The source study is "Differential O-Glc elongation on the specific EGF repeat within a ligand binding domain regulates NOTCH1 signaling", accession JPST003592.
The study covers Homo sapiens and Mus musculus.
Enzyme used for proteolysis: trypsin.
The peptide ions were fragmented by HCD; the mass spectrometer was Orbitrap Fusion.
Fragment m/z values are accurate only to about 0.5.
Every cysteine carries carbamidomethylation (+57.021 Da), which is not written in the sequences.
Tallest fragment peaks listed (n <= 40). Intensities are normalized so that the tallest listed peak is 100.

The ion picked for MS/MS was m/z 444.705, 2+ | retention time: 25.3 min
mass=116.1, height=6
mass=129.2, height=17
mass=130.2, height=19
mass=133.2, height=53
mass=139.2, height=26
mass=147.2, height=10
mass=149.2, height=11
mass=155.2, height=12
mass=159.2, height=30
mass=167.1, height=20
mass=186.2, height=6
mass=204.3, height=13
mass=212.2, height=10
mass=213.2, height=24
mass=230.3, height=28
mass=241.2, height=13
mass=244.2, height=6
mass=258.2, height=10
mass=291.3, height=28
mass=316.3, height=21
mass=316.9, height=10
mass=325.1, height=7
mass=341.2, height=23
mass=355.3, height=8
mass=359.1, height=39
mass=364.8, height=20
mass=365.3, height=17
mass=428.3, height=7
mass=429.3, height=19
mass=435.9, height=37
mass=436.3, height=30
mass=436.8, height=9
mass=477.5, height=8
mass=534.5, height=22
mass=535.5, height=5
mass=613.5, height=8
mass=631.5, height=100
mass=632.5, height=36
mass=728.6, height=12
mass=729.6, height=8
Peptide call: CPPGWSGK (99%)
Modified residues: only the fixed ones | Molecular formula: C39H57N11O11S | Bonds covered: 7 of 7 | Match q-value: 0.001 | Measured neutral mass: 887.395 Da | Order taken from the database: none
Peak annotations: 631.5 = y6, 133.2 = a1, 435.9 = precursor-H2O++, 632.5 = y6 13C, 159.2 = imm. W, 230.3 = a2, 291.3 = y3, 534.5 = y5, 316.3 = y6++, 364.8 = y7++, 129.2 = y1-H2O, 204.3 = y2, 728.6 = y7, 147.2 = y1, 258.2 = b2, 613.5 = y6-H2O, 355.3 = b3, 477.5 = y4, 186.2 = y2-H2O, 535.5 = y5 13C